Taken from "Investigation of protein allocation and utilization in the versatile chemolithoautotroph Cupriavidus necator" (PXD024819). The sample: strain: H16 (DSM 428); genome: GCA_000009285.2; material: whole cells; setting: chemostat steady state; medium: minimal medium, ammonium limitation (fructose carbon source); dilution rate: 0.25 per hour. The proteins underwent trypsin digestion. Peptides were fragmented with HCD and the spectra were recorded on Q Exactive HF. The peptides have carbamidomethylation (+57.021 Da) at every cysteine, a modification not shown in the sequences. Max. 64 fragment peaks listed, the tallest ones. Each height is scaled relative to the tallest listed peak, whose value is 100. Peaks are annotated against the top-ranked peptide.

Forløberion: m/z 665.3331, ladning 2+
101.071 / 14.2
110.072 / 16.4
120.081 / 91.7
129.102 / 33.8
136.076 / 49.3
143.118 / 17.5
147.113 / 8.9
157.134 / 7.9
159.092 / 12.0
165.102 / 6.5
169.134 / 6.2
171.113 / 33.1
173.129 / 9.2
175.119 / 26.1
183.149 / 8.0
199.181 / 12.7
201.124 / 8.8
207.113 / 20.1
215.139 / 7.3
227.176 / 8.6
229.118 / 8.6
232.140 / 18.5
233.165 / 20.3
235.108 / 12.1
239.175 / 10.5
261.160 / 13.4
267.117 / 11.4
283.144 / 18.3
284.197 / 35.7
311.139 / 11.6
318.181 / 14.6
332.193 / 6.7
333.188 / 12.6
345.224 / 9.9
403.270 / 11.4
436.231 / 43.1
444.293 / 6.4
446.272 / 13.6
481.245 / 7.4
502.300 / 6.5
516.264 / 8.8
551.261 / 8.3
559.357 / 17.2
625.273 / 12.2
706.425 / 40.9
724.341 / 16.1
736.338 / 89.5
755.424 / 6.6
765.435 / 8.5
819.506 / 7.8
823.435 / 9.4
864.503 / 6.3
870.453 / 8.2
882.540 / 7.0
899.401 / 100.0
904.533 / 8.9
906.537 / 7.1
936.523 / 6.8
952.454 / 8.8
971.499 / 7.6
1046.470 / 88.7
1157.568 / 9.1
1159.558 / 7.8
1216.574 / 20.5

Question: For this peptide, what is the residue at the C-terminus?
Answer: That is arginine (R).

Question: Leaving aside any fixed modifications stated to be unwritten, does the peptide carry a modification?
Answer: The answer is no.

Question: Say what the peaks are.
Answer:
175.119,y1
232.140,y2
436.231,y4
551.261,y5
736.338,y7
899.401,y8
1046.470,y9
1159.558,y10
1216.574,y11
171.113,b2
284.197,b3
143.118,a2
207.113,internal YA-CO
233.165,internal IF-CO
235.108,internal YA
261.160,internal IF
283.144,internal FY-CO
311.139,internal FY
318.181,internal GIF
481.245,internal GIFY
120.081,immonium F
136.076,immonium Y

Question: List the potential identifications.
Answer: IGIFYANDGFGR (0.99)

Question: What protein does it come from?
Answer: ABC transporter permease (H16_B0061, Q0K557), residues 171 to 182.

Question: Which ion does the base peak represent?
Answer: m/z 899.401 = y8; the last 8 residues (YANDGFGR), charge 1+.

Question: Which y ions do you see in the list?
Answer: y1, y2, y4, y5, y7, y8, y9, y10 and y11.